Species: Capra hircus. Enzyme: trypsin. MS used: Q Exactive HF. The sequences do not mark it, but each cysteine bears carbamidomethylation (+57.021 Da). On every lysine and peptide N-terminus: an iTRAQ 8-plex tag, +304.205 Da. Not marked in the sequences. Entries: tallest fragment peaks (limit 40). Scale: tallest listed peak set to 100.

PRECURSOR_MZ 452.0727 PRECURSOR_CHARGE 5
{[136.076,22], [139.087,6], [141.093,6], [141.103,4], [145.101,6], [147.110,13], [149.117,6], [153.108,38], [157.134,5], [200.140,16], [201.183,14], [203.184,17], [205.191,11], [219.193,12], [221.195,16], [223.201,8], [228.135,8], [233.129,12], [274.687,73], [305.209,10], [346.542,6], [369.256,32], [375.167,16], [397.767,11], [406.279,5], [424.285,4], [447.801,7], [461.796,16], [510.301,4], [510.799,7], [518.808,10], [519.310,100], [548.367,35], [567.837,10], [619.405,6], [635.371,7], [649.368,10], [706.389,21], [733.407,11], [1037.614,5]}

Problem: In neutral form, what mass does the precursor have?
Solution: The m/z less the proton mass (1.00728), all multiplied by 5, is 2255.327 Da.

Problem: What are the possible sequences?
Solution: KGQDPYNILAPK
Confidence: high, 99%
Lower-ranked matches: none

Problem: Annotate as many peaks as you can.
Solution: 136.076 is Imm-Y | 200.140 is internal NI-CO | 228.135 is internal NI | 274.687 is y2^2 | 305.209 is intact tag | 369.256 is b1^2 | 397.767 is b2^2 | 461.796 is b3^2 | 510.301 is b4-H2O^2 | 510.799 is b4-NH3^2 | 519.310 is b4^2 | 548.367 is y2 | 567.837 is b5^2 | 619.405 is y3 | 649.368 is b6^2 | 706.389 is b7^2 | 1037.614 is b4

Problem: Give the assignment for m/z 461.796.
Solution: m/z 461.796 = b3^2; the first 3 residues (KGQ), charge 2+.

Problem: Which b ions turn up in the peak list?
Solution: b1, b2, b3, b4, b5, b6 and b7.